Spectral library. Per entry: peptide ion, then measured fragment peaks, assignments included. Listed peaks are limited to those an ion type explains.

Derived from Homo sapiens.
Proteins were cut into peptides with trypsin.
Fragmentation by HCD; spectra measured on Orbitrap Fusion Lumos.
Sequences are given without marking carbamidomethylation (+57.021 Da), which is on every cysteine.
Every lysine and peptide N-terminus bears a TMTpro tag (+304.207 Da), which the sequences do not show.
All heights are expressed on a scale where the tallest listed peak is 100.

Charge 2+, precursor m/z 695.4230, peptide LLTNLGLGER
<pre>
175.1184   86% (y1)
305.2136   27% (intact tag)
344.1560   31% (y3-NH3)
390.3030   30% (a1)
418.2979   88% (b1)
531.3821   45% (b2)
644.3707   24% (y6)
686.4172   33% (precursor-H2O++)
746.4733   63% (b4)
758.4144   41% (y7)
859.4625   67% (y8)
859.5570   29% (b5)
916.5781   58% (b6)
972.5463   100% (y9)
</pre>
Confidence: confident, 99%